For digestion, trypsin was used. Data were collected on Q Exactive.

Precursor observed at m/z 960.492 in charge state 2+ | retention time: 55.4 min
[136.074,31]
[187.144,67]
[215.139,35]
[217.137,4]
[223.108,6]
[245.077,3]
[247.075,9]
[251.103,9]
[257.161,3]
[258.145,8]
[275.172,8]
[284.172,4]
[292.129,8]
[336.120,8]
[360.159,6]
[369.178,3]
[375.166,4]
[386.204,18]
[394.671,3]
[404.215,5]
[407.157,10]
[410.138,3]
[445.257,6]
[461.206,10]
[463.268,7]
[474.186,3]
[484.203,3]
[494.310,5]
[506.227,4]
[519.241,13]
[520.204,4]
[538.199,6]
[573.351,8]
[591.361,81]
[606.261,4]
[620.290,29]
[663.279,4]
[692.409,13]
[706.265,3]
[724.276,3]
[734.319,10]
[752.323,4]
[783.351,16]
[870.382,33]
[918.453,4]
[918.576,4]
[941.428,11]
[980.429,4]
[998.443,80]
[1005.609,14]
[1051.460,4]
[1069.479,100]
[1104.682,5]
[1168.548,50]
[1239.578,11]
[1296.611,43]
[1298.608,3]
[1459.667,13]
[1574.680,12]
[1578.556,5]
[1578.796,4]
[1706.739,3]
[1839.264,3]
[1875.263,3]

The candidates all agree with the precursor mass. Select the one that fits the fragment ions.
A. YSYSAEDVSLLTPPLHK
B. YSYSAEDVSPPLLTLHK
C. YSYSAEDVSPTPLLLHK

YSYSAEDVSLLTPPLHK, choice A. Ion matches (b and y): 8 for A, 5 for B and 5 for C.

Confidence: almost certain, 99%
Peak assignments: 591.36 is y5; 136.07 is Y immonium; 1005.61 is y9; 692.41 is y6; 251.10 is b2; 223.11 is a2; 1104.68 is y10; 494.31 is y4; 284.17 is y2; 918.58 is y8